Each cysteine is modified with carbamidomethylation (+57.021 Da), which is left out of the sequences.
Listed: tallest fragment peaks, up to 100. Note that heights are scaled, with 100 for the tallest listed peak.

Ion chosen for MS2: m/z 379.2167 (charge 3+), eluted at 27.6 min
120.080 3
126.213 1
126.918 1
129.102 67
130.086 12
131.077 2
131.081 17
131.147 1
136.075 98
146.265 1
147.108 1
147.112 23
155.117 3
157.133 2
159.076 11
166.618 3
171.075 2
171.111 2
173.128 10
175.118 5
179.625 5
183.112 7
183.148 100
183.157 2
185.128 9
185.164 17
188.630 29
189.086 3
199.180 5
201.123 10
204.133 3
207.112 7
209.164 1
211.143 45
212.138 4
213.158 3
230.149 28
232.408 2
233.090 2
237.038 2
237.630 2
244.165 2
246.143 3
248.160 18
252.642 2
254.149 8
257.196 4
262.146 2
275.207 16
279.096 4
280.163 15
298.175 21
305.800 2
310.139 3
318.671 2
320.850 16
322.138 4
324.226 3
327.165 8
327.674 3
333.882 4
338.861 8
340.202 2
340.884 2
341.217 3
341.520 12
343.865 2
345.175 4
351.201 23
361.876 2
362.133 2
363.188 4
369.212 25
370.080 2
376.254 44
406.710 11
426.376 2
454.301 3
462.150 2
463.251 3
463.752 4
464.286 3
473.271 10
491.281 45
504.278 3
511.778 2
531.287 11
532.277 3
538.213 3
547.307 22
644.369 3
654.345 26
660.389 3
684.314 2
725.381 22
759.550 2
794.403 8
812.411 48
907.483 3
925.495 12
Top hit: LPLSAYDTKK
Estimated probability: 99%
Competing matches: -
Theoretical neutral mass: 1134.6285 Da
Error: -0.2 ppm
Explained intensity: 77%
Backbone bonds with an ion: 9 of 9
Taxon: Saccharomyces cerevisiae
Measured neutral mass: 1134.628 Da
Residues whose order the peaks leave open: none
Fragment ions: 129.102 (y1-H2O), 130.086 (y1-NH3), 131.081 (int SA-CO), 136.075 (Y immonium), 147.112 (y1), 159.076 (int SA), 173.128 (int LS-CO), 179.625 (y3-H2O(2+)), 183.112 (int LS-H2O), 183.148 (a2), 188.630 (y3(2+)), 201.123 (int LS), 211.143 (b2), 212.138 (int TK-H2O), 230.149 (int TK), 237.630 (y4-NH3(2+)), 246.143 (y4(2+)), 257.196 (y2-H2O), 275.207 (y2), 279.096 (int YD), 280.163 (int PLS-H2O), 298.175 (int PLS), 318.671 (y5-H2O(2+)), 322.138 (int SAY), 324.226 (b3), 327.165 (int DTK-H2O), 327.674 (y5(2+)), 341.520 (y9(3+)), 345.175 (int DTK), 369.212 (int PLSA), 376.254 (y3), 406.710 (y7(2+)), 463.251 (y8(2+)), 464.286 (b5-H2O), 473.271 (y4-H2O), 491.281 (y4), 511.778 (y9(2+)), 532.277 (int PLSAY), 654.345 (y5), 725.381 (y6), 794.403 (y7-H2O), 812.411 (y7), 907.483 (y8-H2O), 925.495 (y8)

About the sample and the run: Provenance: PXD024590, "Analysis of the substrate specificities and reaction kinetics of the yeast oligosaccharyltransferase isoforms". The sample originates from Saccharomyces cerevisiae. The study compares the two isoforms of the yeast oligosaccharyltransferase complex, containing either Ost3p or Ost6p, purified from engineered strains that express only one isoform. Mass spectrometry of the purified complexes measured glycosylation site occupancy (after EndoH treatment) and site-specific glycan profiles on the complex glycoproteins Stt3p, Wbp1p and Ost1p. Kinetic assays with synthetic peptides and lipid-linked oligosaccharides were done separately by UPLC. Experimental condition: strain: BY4742 derivative; material: purified oligosaccharyltransferase complex; genotype: OST3 complex only (ost6 deletion, OST3 overexpression, OST4-1D4 tag); extract: tryptic peptides, EndoH deglycosylated. Digestion was done with trypsin. MS instrument: Q Exactive | fragmentation: HCD.